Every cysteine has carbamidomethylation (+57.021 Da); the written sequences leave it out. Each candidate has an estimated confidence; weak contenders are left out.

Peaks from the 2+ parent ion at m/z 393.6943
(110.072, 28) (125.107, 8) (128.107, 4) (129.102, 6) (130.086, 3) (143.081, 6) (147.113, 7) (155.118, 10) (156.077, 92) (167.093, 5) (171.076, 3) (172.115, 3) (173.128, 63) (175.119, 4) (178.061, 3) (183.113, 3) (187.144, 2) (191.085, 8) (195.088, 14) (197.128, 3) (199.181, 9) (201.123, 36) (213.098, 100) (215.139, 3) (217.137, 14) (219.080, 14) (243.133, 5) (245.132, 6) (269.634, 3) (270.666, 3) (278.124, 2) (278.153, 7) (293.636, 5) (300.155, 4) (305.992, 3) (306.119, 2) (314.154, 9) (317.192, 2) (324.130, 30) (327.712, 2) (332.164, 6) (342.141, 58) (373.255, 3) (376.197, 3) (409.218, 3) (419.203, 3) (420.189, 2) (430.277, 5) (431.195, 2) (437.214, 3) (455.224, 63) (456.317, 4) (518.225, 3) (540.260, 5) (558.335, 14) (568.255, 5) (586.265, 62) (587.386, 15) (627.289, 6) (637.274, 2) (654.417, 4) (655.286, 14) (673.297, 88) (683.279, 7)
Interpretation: LSMLEGH
Certainty: 99%
Chemical formula: C33H55N9O11S
Calculated monoisotopic mass: 785.3742 Da
Explained intensity: 81%
Cleavages seen: 6 of 6
Organism: Homo sapiens
Measured neutral mass: 785.374 Da
Order not shown by the fragments: none
Ions assigned:
m/z 110.072: imm. H
m/z 156.077: y1
m/z 173.128: a2
m/z 183.113: b2-18
m/z 191.085: internal-SM-28
m/z 195.088: y2-18
m/z 201.123: b2
m/z 213.098: y2
m/z 215.139: internal-LE-28
m/z 217.137: internal-ML-28
m/z 219.080: internal-SM
m/z 243.133: internal-LE
m/z 245.132: internal-ML
m/z 293.636: y5(2+)
m/z 300.155: internal-LEG
m/z 314.154: b3-18
m/z 324.130: y3-18
m/z 332.164: b3
m/z 342.141: y3
m/z 431.195: internal-MLEG
m/z 437.214: y4-18
m/z 455.224: y4
m/z 568.255: y5-18
m/z 586.265: y5
m/z 655.286: y6-18
m/z 673.297: y6

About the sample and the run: This one is from Homo sapiens. MS2 fragmentation method: HCD.